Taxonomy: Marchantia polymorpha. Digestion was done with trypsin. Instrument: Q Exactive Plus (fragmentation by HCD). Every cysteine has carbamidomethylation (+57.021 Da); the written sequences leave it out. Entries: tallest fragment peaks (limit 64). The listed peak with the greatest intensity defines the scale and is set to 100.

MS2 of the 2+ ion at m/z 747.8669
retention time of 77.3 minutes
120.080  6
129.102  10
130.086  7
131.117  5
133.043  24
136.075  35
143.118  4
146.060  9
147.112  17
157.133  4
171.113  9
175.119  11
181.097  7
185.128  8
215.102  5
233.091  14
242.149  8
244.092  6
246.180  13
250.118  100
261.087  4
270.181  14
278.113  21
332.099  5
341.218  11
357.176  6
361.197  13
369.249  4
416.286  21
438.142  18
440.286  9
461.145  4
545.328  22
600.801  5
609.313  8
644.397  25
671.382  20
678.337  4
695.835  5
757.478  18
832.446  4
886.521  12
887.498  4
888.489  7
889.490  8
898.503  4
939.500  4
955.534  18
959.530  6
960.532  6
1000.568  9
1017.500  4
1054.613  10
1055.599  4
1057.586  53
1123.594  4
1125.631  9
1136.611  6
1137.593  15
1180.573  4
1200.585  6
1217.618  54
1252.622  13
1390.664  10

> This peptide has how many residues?
Peptide length = 13 residues.

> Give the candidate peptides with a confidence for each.
NYCGNELVEGLVK (secure)

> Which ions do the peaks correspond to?
147.112: y1 +K; 246.180: y2 +V; 416.286: y4 +GL; 545.328: y5 +E; 644.397: y6 +V; 757.478: y7 +L; 886.521: y8 +E; 1000.568: y9 +N; 1057.586: y10 +G; 1217.618: y11 +C; 609.313: y11++; 278.113: b2 +NY; 438.142: b3 +C; 129.102: y1-H2O; 130.086: y1-NH3; 1200.585: y11-NH3; 600.801: y11-NH3++; 261.087: b2-NH3; 250.118: a2; 143.118: internal GL-CO; 171.113: internal GL; 244.092: internal NE; 270.181: internal GLV; 332.099: internal CGN; 357.176: internal NEL; 461.145: internal CGNE; 133.043: immonium C(cam); 136.075: immonium Y

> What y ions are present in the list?
y1, y2, y4, y5, y6, y7, y8, y9, y10 and y11.

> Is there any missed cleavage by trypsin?
None were missed.

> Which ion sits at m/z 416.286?
The peak at m/z 416.286 comes from y4, that is, the last 4 residues (GLVK), charge 1+.